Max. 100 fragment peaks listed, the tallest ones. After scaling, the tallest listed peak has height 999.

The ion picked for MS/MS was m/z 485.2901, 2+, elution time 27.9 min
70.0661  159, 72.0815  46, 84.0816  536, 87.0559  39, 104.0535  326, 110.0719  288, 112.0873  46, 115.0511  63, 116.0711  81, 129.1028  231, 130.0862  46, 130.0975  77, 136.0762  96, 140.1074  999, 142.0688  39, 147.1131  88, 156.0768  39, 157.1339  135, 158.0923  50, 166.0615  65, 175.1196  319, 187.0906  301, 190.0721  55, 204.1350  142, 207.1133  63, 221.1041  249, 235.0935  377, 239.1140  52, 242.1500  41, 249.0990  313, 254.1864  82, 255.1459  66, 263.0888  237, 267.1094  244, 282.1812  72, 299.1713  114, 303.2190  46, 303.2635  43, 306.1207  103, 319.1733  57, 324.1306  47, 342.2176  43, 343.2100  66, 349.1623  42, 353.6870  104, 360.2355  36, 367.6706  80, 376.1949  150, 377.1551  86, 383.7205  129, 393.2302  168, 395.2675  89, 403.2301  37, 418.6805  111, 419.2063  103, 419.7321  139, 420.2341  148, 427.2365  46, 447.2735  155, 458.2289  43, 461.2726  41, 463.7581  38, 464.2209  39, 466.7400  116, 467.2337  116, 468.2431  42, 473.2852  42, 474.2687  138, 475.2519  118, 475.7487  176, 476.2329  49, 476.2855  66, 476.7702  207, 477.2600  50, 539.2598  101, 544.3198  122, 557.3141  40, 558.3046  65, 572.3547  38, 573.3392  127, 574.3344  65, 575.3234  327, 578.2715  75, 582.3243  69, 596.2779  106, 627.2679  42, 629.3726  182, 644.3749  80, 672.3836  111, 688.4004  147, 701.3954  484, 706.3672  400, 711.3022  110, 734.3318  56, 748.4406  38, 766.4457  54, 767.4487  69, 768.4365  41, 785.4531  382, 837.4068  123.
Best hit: K[Propionyl]PLNKEGK [high, 85%]; else [Propionyl]-KPLNKEGK [very low, 5%]
These differ only in where the modification sits.
PTMs: propionylation on K1
Formula: C43H76N12O13
Mass error: +0.2 ppm
Share of listed intensity explained: 23%
Bond coverage: 6 of 7
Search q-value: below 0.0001
Protein match: Small ribosomal subunit protein eS6 (RPS6, P62753)
Species: Homo sapiens
Neutral mass: 968.566 Da
Annotated peaks (best match): y1 147.1131, y2 204.1350, y4 461.2726, y5 575.3234, y6 688.4004, y7 785.4531, y7 2+ 393.2302, b2 282.1812, b3 395.2675, b6 766.4457, y1-H2O 129.1028, y1-NH3 130.0862, y7-H2O 767.4487, b6-H2O 748.4406, b7-H2O 2+ 403.2301, a1 157.1339, a2 254.1864, precursor-H2O 2+ 476.2855, P immonium 70.0661, K-NH3 immonium 84.0816, N immonium 87.0559

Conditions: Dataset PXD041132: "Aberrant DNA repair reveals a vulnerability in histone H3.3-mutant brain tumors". Species: Homo sapiens. Experimental condition: strain: U2OS; material: cells (histone gel bands from total extract). The proteins had been digested by trypsin. Setup: Q Exactive HF, HCD.